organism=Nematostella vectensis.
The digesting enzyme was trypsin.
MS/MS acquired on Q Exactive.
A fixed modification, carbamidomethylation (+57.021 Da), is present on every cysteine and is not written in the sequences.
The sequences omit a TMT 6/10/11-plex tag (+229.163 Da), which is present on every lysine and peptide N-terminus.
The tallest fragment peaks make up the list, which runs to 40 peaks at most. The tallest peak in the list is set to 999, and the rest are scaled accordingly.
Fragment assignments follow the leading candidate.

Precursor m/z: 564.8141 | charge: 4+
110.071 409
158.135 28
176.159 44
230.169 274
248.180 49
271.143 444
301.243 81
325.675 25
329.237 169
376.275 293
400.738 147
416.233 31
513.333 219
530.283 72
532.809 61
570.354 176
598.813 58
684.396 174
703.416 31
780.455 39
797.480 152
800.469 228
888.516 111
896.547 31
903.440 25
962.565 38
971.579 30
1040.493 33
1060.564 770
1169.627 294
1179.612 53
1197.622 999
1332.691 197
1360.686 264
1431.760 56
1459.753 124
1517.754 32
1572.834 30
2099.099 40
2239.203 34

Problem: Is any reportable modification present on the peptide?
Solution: Negative.

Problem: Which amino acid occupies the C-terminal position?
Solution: K (lysine).

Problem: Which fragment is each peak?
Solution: 376.28: y1 +K, 513.33: y2 +H, 570.35: y3 +G, 684.40: y4 +N, 797.48: y5 +L, 896.55: y6 +V, 416.23: b2 +AD, 888.52: b4 +KD, 1060.56: b6 +GD, 1197.62: b7 +H, 1360.69: b8 +Y, 1459.75: b9 +V, 1572.83: b10 +L, 780.46: y5-17, 1179.61: b7-18, 1169.63: a7, 1332.69: a8, 1431.76: a9, 110.07: immonium H, 230.17: whole tag

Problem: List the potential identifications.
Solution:
#1 ADKDGDHYVLNGHK 99%

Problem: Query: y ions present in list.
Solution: y1, y2, y3, y4, y5 and y6.